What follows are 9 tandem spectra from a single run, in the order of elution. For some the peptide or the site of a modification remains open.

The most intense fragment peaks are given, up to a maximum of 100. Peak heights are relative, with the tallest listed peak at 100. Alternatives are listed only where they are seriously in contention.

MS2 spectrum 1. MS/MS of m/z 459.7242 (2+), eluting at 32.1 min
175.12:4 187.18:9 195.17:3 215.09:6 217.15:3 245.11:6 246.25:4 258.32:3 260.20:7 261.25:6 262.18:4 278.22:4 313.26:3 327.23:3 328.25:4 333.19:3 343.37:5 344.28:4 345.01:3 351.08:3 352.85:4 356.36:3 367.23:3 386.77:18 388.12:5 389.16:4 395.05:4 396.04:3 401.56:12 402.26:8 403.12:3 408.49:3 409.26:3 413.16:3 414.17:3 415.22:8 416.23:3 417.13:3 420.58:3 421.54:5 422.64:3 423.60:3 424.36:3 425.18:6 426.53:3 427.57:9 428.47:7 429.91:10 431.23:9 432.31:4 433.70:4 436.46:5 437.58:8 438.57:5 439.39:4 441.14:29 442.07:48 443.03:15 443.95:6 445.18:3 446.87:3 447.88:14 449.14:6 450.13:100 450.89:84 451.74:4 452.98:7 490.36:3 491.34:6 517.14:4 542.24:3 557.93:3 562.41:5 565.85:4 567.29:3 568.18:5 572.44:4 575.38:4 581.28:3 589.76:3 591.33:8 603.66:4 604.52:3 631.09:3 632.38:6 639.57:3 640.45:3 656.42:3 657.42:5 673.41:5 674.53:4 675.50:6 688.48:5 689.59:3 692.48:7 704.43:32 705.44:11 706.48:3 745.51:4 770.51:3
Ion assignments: 187.18 is a2, 215.09 is b2, 328.25 is b3, 333.19 is y3, 402.26 is y7(2+), 591.33 is y5, 657.42 is b6, 704.43 is y6, 705.44 is y6+i
Peptide candidates: {"DVLEEADK": 0.35}

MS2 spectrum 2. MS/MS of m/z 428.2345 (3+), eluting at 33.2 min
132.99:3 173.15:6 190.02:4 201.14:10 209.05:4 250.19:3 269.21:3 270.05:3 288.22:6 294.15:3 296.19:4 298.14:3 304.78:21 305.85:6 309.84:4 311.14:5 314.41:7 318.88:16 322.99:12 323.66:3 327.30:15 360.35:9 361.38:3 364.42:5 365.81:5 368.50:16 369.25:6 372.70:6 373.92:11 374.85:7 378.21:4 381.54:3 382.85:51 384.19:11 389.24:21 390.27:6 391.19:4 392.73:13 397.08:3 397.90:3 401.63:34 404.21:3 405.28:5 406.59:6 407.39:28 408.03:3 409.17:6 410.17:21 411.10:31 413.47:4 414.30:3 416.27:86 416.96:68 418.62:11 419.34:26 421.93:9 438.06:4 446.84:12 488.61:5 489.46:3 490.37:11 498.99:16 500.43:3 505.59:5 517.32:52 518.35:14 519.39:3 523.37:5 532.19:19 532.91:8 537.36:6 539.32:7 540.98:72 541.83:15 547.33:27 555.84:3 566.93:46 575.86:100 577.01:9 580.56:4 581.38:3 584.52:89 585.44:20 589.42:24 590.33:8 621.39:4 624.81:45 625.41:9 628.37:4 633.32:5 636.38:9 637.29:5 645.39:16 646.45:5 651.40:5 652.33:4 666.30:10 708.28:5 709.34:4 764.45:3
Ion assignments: none made
Peptide candidates: no reliable match

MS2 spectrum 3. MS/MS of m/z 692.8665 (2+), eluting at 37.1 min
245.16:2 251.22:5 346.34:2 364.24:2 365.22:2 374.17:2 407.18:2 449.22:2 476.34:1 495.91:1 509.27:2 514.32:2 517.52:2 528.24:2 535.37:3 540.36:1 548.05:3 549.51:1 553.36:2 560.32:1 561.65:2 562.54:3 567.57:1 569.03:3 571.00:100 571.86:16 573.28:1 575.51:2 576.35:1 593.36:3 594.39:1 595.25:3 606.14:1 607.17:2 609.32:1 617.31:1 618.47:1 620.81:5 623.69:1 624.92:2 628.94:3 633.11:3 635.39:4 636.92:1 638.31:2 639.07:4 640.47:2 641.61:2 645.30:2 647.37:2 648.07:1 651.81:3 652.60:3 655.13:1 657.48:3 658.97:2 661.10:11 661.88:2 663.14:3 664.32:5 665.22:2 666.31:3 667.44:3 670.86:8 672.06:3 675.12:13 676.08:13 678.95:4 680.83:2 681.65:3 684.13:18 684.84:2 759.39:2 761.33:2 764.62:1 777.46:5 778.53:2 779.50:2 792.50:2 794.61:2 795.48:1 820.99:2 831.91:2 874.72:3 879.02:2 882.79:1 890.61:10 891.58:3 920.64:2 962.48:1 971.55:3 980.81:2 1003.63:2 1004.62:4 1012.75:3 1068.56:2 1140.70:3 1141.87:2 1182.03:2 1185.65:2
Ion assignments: 571.00 is y12(2+), 593.36 is y7, 594.39 is y7+i, 647.37 is y8-NH3, 664.32 is y8, 665.22 is y8+i, 684.13 is precursor-H2O(2+), 777.46 is y9, 778.53 is y9+i, 890.61 is y10, 891.58 is y10+i, 1140.70 is y12, 1141.87 is y12+i
Peptide candidates: {"M(+15.99)PHLLIAGSTGSGK": 0.99}
Mods: oxidation on M1
Monoisotopic mass: 1383.7180 Da
Error: +0.3 ppm

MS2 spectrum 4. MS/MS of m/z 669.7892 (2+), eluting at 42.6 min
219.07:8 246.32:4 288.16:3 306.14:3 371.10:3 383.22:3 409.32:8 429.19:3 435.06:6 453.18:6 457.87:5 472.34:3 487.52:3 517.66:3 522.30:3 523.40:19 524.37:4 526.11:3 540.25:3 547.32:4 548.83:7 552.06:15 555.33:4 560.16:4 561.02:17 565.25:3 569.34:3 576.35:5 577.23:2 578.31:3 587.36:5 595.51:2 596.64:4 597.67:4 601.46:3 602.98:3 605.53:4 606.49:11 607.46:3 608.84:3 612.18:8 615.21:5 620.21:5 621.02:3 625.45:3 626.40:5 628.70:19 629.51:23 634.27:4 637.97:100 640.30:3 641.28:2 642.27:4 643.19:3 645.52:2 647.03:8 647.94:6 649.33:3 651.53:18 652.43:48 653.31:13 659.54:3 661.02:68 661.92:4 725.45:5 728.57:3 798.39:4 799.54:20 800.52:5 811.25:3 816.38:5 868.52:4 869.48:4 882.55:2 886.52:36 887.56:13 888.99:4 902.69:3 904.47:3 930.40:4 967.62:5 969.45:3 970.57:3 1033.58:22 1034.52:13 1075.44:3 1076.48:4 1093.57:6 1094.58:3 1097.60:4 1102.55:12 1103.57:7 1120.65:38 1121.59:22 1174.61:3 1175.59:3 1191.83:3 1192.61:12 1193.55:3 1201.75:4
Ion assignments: 246.32 is y2, 288.16 is b3-H2O, 306.14 is b3, 409.32 is y3, 453.18 is b4, 522.30 is b5-H2O, 523.40 is y4, 524.37 is y4+i, 540.25 is b5, 552.06 is y9-H2O(2+), 561.02 is y9(2+), 652.43 is y5, 653.31 is y5+i, 661.02 is precursor-H2O(2+), 798.39 is b7-H2O, 799.54 is y6, 800.52 is y6+i, 816.38 is b7, 868.52 is y7-H2O, 886.52 is y7, 887.56 is y7+i, 930.40 is b8, 1033.58 is y8, 1034.52 is y8+i, 1075.44 is b9-H2O, 1076.48 is b9-NH3, 1093.57 is b9, 1094.58 is b9+i, 1102.55 is y9-H2O, 1120.65 is y9, 1121.59 is y9+i, 1174.61 is b10-H2O, 1192.61 is b10, 1193.55 is b10+i
Peptide candidates: {"MSSM(+15.99)SFENYVK": 0.45, "M(+15.99)ASM(+15.99)SFENYVK": 0.40}
More than one sequence is compatible with the scan.

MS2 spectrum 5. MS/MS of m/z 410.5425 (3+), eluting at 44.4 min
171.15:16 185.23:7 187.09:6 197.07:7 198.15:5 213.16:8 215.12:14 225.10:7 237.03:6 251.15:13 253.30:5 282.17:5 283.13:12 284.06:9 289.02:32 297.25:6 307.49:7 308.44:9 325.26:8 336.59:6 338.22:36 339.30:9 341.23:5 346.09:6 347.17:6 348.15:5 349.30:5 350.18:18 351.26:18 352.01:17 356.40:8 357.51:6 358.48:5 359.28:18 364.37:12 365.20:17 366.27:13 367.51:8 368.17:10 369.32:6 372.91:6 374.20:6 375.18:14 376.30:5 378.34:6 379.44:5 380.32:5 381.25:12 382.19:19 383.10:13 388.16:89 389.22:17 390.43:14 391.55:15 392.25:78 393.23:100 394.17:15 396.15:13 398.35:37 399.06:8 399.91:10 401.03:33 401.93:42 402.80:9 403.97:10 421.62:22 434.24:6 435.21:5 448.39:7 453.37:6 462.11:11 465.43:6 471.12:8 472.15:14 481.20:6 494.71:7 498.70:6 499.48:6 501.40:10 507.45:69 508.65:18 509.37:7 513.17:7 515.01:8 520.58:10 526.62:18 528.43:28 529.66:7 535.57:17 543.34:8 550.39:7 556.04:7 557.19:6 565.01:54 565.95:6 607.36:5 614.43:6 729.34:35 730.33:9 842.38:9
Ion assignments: 283.13 is b3-H2O, 289.02 is y2, 365.20 is b7(2+), 388.16 is y3, 389.22 is y3+i, 396.15 is b4-H2O, 421.62 is b8(2+), 471.12 is b9(2+), 501.40 is y4, 528.43 is b10(2+), 543.34 is b5, 729.34 is b7, 730.33 is b7+i, 842.38 is b8
Peptide candidates: {"ENGIEADIVNR": 0.90}
Mods: none
Monoisotopic mass: 1228.6048 Da
Error: +0.7 ppm

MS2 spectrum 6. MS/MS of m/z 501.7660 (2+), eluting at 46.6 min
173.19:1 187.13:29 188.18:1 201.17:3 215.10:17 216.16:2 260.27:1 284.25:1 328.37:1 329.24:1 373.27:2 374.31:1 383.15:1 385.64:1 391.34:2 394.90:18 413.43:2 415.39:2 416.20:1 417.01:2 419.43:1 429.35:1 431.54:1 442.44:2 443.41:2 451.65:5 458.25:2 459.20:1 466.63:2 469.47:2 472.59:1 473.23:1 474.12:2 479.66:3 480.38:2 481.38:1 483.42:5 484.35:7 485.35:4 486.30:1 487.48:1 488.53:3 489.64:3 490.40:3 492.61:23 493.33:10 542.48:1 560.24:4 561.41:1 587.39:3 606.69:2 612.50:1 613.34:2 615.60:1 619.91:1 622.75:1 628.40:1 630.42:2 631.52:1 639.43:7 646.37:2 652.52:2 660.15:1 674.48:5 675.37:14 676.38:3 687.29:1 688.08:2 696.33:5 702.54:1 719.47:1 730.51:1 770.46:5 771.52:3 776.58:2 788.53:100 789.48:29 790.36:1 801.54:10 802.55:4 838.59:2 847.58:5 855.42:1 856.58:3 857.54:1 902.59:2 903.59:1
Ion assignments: 187.13 is a2, 215.10 is b2, 394.90 is y6(2+), 492.61 is precursor-H2O(2+), 560.24 is y4, 561.41 is y4+i, 675.37 is y5, 676.38 is y5+i, 770.46 is y6-H2O, 788.53 is y6, 789.48 is y6+i, 856.58 is b7, 857.54 is b7+i
Peptide candidates: {"TILDFEHK": 0.99}
Mods: none
Monoisotopic mass: 1001.5182 Da
Error: -0.7 ppm

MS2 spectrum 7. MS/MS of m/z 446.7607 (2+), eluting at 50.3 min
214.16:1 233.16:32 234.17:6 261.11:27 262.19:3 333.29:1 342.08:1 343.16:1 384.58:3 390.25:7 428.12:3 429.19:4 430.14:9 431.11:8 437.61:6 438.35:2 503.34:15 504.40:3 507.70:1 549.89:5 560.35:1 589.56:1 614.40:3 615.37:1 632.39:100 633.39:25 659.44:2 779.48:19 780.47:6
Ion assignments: 233.16 is a2, 234.17 is y2, 261.11 is b2, 333.29 is y3, 390.25 is b3, 503.34 is y5, 504.40 is y5+i, 560.35 is b5, 614.40 is y6-H2O, 632.39 is y6, 633.39 is y6+i, 659.44 is b6, 779.48 is y7, 780.47 is y7+i
Peptide candidates: {"IFEGLVSK": 0.85}
Mods: none
Monoisotopic mass: 891.5066 Da
Error: +0.3 ppm

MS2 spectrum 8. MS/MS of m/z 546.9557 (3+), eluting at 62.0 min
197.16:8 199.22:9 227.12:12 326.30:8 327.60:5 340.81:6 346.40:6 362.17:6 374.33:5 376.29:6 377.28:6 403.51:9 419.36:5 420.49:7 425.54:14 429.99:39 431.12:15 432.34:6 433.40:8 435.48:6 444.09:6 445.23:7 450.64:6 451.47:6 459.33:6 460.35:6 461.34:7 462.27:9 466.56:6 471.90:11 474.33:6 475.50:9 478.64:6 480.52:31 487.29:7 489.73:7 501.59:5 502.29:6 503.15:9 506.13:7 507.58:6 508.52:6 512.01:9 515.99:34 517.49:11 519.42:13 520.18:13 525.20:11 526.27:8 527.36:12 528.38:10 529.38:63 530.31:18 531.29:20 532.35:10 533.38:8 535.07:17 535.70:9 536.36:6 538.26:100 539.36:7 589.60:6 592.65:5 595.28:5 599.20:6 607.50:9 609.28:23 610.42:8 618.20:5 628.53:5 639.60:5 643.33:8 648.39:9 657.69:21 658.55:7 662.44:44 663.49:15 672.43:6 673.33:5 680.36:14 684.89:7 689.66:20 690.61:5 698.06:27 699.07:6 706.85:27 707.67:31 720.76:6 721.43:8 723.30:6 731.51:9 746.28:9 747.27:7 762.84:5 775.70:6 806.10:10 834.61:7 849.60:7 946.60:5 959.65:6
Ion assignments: 199.22 is a2, 227.12 is b2, 326.30 is b3, 376.29 is y7(2+), 480.52 is b9(2+), 515.99 is b10(2+), 538.26 is y4, 539.36 is y4+i, 609.28 is y5, 610.42 is y5+i, 680.36 is y6, 698.06 is y13-H2O(2+), 706.85 is y13(2+), 959.65 is b9
Peptide candidates: {"LLVVTFTNAAASEM(+15.99)R": 0.99}
Mods: oxidation on M14
Monoisotopic mass: 1637.8447 Da
Error: +0.4 ppm
Organism: Clostridioides difficile

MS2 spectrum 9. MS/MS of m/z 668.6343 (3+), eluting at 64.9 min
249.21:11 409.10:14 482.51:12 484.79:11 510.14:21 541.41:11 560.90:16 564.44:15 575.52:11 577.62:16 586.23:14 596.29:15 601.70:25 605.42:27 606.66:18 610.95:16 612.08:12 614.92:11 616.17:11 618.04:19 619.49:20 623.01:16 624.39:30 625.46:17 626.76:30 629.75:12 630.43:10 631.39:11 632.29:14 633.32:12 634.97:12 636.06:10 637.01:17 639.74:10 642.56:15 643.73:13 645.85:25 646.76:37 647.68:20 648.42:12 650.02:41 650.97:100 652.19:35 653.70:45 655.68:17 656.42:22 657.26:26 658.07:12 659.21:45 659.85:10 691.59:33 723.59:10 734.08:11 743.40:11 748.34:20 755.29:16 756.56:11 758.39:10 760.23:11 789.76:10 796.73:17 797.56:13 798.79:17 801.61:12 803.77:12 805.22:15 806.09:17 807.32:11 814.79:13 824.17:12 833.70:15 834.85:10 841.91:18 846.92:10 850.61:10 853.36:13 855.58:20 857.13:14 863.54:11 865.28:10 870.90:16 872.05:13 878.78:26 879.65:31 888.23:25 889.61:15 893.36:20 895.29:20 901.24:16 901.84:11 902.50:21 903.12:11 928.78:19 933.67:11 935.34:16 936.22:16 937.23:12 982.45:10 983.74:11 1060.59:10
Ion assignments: 409.10 is y3, 510.14 is y4, 626.76 is b10(2+), 650.97 is y10(2+), 691.59 is b11(2+), 853.36 is y13(2+), 855.58 is b14(2+)
Peptide candidates: {"ANLEFQKYEEEITNM(+15.99)E": 0.40}

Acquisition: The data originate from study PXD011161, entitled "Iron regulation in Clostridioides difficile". The biological source of the sample is Clostridioides difficile 050-P50-2011. Sample details: material: cells (cytoplasmic proteome); genotype: wild type; treatment: high iron; dose: 15 µM iron; time: exponential growth phase; medium: Clostridium difficile minimal medium (CDMM). Proteins were cut into peptides with trypsin. Run on LTQ Orbitrap Elite, fragmented with CID. The fragment scans are low resolution (about ±0.5 m/z).